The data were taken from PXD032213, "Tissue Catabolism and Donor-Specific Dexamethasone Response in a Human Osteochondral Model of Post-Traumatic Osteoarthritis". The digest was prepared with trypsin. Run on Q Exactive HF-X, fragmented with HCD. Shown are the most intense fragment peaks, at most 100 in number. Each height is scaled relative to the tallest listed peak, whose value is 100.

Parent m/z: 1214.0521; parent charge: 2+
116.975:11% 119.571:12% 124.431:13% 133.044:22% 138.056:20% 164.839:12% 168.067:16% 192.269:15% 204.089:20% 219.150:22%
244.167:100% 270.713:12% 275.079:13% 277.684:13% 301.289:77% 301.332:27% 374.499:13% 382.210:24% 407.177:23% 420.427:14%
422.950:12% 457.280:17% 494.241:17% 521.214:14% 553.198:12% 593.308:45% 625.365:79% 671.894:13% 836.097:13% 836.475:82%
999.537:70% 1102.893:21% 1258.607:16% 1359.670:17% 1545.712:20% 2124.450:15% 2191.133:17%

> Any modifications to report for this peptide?
Yes, this peptide carries carbamidomethylation on C3 and carbamidomethylation on C11.

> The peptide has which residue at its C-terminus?
The residue is lysine (K).

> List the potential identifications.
{"VFC(cam)NMETGETC(cam)VYPNPANVPK": "confident"}

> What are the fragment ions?
y2 244.167, y4 457.280, y6 625.365, y8 836.475, y9 999.537, y11 1258.607, y12 1359.670, y14 1545.712, b3 407.177, b4 521.214, a2 219.150, int. C(cam)N 275.079, int. PANV 382.210, int. PNPAN 494.241, int. FC(cam)NM 553.198, int. PNPANV 593.308, C(cam) immonium 133.044

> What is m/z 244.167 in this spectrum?
Ion y2 is the peak at m/z 244.167: the last 2 residues (PK), charge 1+.